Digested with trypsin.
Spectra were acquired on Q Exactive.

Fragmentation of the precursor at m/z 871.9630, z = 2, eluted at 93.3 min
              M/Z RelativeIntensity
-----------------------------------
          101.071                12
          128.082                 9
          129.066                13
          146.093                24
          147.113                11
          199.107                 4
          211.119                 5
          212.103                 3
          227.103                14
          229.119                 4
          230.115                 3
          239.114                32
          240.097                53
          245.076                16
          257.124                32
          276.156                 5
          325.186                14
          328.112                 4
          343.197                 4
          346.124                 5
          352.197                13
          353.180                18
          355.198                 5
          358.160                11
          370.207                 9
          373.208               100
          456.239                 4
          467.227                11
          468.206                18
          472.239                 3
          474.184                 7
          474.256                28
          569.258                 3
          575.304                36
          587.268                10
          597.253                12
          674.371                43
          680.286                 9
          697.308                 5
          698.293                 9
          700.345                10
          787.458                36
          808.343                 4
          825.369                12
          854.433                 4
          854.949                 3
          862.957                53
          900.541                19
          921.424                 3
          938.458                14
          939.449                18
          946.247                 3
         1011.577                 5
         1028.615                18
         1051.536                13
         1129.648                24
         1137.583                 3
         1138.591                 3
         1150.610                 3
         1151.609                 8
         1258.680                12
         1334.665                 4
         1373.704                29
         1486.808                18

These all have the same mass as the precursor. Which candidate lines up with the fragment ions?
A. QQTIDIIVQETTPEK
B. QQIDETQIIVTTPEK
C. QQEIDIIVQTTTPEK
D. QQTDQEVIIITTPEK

B, that is, QQIDETQIIVTTPEK.

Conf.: 99%
Peak labels: y3 at 373.208, b2-NH3 at 240.097, p-H2O^2 at 862.957, y6 at 674.371, y5 at 575.304, y7 at 787.458, b2-H2O at 239.114, b2 at 257.124, y12 at 1373.704, y4 at 474.256, y10 at 1129.648, y8 at 900.541, b8-NH3 at 939.449, y13 at 1486.808, b4-NH3 at 468.206, b3-NH3 at 353.180, int. DE at 245.076, b8-H2O at 938.458, int. PE at 227.103, int. TQI-H2O at 325.186, b9-H2O at 1051.536, b3-H2O at 352.197, y11 at 1258.680, b7-H2O at 825.369, a1 at 101.071, b5-NH3 at 597.253, y1 at 147.113, b4-H2O at 467.227, int. IDE at 358.160, b6-NH3 at 698.293, b3 at 370.207, int. DETQ at 474.184, int. DET at 346.124, b6-H2O at 697.308, y9-NH3 at 1011.577, y3-H2O at 355.198, y2 at 276.156, int. TP at 199.107, int. TQI at 343.197, int. DET-H2O at 328.112, int. ID at 229.119, int. TQ-H2O at 212.103, int. TQ at 230.115, b10-H2O at 1150.610, int. ETQI at 472.239